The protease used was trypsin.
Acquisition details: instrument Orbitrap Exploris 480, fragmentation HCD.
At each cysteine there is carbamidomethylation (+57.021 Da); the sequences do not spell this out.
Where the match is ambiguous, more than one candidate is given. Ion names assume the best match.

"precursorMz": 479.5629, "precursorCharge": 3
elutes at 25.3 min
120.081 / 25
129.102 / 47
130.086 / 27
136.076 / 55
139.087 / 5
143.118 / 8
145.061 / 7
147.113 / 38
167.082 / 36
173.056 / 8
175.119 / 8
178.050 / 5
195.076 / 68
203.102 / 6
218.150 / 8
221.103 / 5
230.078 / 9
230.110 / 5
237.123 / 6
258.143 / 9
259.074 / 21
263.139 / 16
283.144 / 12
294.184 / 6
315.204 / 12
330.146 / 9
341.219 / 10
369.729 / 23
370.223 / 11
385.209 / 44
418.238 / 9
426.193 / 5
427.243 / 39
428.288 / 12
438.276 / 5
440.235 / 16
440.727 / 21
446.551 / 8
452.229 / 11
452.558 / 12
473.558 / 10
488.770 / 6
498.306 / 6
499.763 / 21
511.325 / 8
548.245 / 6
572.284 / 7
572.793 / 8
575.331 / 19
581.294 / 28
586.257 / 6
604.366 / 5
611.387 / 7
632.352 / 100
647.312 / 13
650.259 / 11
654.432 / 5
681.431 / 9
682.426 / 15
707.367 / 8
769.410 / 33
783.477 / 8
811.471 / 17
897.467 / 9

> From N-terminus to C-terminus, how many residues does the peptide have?
12 amino acid residues.

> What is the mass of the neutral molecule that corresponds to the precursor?
A neutral mass of 1435.667 Da follows from (m/z − 1.00728) × 3.

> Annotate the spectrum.
263.139 [y2 +PF]; 575.331 [y5 +GVR]; 632.352 [y6 +G]; 769.410 [y7 +H]; 385.209 [y7(2+)]; 897.467 [y8 +Q]; 499.763 [y9(2+) +T]; 581.294 [y10(2+) +Y]; 440.727 [y8-NH3(2+)]; 572.284 [y10-H2O(2+)]; 259.074 [b2-NH3]; 650.259 [b5-H2O]; 473.558 [prec-H2O(3+)]; 370.223 [int GGVR]; 120.081 [Imm-F]; 136.076 [Imm-Y]

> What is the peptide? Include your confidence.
{"QM(ox)YTQHGGVRPF": "confident, 99%"}